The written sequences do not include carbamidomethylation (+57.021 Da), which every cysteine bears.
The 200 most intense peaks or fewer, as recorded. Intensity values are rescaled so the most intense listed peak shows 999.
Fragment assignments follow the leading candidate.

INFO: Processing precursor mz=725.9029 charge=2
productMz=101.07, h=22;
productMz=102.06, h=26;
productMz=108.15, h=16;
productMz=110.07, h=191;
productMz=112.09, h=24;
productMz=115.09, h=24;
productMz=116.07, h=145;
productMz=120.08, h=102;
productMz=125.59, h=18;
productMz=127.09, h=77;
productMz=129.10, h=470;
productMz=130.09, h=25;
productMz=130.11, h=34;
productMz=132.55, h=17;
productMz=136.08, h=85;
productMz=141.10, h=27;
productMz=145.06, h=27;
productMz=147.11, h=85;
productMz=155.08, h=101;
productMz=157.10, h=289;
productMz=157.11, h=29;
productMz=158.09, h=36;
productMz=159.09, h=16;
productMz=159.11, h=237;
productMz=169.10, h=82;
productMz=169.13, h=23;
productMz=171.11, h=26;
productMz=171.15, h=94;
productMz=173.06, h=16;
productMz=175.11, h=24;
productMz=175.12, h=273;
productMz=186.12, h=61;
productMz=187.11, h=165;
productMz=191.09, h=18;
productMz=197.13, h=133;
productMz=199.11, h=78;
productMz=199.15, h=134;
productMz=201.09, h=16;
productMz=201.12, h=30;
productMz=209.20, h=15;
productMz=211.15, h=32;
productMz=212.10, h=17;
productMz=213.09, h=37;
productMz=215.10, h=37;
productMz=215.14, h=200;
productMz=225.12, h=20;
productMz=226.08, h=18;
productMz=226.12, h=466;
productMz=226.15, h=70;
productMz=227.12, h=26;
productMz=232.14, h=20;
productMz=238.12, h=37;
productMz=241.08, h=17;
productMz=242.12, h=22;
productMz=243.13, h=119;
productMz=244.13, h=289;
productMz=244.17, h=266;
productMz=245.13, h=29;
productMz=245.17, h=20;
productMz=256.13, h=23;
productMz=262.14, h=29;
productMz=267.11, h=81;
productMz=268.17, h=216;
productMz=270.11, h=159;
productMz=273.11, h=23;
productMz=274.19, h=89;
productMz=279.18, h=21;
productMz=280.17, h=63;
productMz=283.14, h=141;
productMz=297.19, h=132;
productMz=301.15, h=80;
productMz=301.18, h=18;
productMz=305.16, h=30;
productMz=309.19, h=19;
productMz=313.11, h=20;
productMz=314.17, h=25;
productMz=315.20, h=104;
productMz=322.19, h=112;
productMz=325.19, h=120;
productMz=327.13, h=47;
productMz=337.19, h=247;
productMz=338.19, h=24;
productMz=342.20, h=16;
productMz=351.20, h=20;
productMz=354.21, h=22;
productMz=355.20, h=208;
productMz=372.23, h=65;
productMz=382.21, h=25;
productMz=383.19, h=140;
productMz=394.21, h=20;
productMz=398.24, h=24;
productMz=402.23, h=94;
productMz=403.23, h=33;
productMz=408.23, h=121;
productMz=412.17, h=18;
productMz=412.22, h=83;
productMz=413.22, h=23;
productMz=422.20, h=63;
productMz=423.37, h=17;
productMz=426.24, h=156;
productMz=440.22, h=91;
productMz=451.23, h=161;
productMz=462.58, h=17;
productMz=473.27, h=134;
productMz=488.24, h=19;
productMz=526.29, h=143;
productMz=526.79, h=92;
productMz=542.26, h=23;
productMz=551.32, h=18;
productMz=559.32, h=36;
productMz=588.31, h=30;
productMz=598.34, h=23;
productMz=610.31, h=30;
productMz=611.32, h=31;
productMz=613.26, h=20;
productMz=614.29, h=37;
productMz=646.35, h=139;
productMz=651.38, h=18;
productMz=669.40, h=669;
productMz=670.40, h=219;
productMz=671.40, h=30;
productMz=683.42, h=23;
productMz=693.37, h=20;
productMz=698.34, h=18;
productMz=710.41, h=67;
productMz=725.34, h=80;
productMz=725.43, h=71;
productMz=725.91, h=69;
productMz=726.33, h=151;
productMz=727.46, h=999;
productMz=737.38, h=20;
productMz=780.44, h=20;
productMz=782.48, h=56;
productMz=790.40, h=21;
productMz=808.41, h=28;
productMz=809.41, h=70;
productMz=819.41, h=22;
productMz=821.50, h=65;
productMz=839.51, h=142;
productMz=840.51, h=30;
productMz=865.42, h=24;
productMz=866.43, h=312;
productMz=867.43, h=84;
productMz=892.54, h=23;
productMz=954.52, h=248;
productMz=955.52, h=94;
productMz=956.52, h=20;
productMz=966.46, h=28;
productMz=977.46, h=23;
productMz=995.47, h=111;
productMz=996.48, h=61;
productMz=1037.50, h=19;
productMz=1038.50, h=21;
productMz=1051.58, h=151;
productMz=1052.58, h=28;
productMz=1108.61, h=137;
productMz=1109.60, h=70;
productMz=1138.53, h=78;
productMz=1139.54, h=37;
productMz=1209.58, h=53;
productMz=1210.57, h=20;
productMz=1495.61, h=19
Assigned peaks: 147.11 = y1; 244.17 = y2; 315.20 = y3; 402.23 = y4; 473.27 = y5; 669.40 = y7; 782.48 = y8; 839.51 = y9; 954.52 = y10; 1051.58 = y11; 526.29 = y11^2; 1108.61 = y12; 157.10 = b2; 244.13 = b3; 130.09 = y1-NH3; 226.15 = y2-H2O; 297.19 = y3-H2O; 651.38 = y7-H2O; 821.50 = y9-H2O; 226.12 = b3-H2O; 325.19 = b4-H2O; 382.21 = b5-H2O; 129.10 = a2; 238.12 = int SAP-H2O; 256.13 = int SAP; 268.17 = int GIP; 270.11 = int GPN[Deamidated]; 327.13 = int GPN[Deamidated]G; 355.20 = int PVAS; 383.19 = int PN[Deamidated]GI; 426.24 = int PVASA; 130.11 = a2 iso1; 227.12 = b3-H2O iso1; 245.13 = b3 iso1; 245.17 = y2 iso1; 526.79 = y11^2 iso1; 670.40 = y7 iso1; 671.40 = y7 iso2; 840.51 = y9 iso1; 955.52 = y10 iso1; 956.52 = y10 iso2; 1052.58 = y11 iso1
Leading candidate: GVSVGPN[Deamidated]GIPVASAPK, 0.99
PTMs: deamidation on N7 | Molecular formula: C64H107N17O21 | Precursor mass error: +5.9 ppm | Taxon: Neurospora crassa | Neutral mass: 1449.791 Da | Order taken from the database: G1-V2, P10-V11

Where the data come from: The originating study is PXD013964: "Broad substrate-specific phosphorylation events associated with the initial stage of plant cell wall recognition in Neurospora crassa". Sample organism: Neurospora crassa. Sample conditions: strain: FGSC 2489; genotype: wild type; medium: Vogel's salts, pre-grown on 2% sucrose; treatment: cellobiose; dose: 0.5%; time: 2 minute. Proteins were cut into peptides with trypsin. Spectrometer: Q Exactive.